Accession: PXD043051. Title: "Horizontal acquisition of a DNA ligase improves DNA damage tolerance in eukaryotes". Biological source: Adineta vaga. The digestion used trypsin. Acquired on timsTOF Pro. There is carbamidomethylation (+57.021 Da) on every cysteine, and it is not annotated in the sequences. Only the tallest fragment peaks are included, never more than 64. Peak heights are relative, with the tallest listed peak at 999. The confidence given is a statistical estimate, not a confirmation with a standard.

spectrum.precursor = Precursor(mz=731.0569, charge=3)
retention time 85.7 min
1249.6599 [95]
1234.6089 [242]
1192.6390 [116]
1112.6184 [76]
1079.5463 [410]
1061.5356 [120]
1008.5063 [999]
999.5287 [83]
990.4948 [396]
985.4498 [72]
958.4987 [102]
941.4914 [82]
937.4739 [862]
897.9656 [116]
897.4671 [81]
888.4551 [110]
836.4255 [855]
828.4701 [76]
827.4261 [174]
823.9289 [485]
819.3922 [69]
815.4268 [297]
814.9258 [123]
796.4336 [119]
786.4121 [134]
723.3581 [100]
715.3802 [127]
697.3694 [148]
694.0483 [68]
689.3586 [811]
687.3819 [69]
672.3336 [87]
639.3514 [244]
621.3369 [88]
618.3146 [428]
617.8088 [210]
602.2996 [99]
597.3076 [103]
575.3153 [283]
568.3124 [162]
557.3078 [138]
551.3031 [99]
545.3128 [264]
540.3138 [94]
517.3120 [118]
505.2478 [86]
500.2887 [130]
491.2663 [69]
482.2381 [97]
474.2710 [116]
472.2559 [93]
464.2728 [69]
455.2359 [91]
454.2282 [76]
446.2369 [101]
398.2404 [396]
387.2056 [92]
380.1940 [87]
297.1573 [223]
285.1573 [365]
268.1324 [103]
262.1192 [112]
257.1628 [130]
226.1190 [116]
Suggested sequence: NAVLFPQATGLAATFNTDLAR
P(correct): 0.99
Modified residues: none
Monoisotopic mass: 2190.1433 Da
Explained intensity: 69%
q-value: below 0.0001
Neutral mass: 2190.149 Da
Peak identities: 226.1190: internal PQ, 257.1628: a3, 262.1192: internal FN, 268.1324: b3-NH3, 285.1573: b3, 297.1573: internal PQA, 398.2404: b4, 474.2710: y4, 517.3120: a5, 545.3128: b5, 557.3078: y5-H2O, 568.3124: internal PQATGL, 575.3153: y5, 672.3336: y6-NH3, 689.3586: y6, 814.9258: y16-H2O++, 815.4268: y16-NH3++, 819.3922: y7-NH3, 823.9289: y16++, 836.4255: y7, 888.4551: y17-H2O++, 897.4671: y17++, 897.9656: y17++ M+1, 937.4739: y8, 990.4948: y9-H2O, 999.5287: b10, 1008.5063: y9, 1061.5356: y10-H2O, 1079.5463: y10, 1112.6184: b11, 1192.6390: y11, 1249.6599: y12